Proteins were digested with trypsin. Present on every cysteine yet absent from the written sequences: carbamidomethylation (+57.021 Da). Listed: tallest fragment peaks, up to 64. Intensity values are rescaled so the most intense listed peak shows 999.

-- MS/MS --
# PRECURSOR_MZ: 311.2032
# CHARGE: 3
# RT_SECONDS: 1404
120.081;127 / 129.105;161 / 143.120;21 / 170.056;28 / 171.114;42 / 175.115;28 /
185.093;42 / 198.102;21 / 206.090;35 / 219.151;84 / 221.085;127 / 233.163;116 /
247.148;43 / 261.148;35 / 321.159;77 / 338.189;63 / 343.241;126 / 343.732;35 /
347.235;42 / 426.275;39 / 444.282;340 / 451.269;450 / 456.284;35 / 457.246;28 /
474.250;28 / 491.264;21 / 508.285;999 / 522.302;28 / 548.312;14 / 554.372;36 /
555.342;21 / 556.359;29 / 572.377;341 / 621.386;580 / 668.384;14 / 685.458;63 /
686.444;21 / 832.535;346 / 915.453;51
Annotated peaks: 120.08 imm(F), 219.15 a2, 247.15 b2, 347.24 y3, 426.28 y4-H2O, 444.28 y4, 554.37 y5-H2O, 555.34 y5-NH3, 572.38 y5, 685.46 y6, 832.54 y7
Peptide candidates:
1) VFIKPSIK: 0.99
Formula: C46H78N10O10
Error: -2.6 ppm
Intensity explained: 31%
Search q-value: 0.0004
Measured neutral mass: 930.588 Da
Residues whose order the peaks leave open: S6-K8